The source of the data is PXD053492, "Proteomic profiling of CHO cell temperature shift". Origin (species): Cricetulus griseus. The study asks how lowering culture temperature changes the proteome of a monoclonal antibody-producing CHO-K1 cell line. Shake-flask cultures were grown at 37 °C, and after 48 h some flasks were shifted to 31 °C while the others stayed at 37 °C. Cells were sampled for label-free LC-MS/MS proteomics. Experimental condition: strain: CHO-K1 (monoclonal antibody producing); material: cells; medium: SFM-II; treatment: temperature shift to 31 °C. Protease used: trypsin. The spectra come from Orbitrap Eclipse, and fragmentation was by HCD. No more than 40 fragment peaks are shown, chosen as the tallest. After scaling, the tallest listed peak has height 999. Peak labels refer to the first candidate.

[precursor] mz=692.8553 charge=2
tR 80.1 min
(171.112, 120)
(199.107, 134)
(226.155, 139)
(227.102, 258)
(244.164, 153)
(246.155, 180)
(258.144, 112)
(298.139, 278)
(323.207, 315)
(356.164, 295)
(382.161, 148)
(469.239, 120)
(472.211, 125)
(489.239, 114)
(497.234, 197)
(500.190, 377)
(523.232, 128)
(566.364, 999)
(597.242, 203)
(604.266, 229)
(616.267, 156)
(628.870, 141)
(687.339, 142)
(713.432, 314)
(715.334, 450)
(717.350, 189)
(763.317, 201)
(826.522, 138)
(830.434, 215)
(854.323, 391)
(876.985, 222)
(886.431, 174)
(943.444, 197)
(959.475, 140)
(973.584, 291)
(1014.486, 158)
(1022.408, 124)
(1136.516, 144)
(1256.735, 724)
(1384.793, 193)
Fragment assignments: 886.43: y8, 1014.49: y9, 171.11: b2, 258.14: b3
Match: VASLQTAADAFYK [0.90]
Mods: none | Molecular formula: C63H97N15O20 | Theoretical neutral mass: 1383.7034 Da | Explained intensity: 6% | Species: Cricetulus griseus | Precursor neutral mass: 1383.696 Da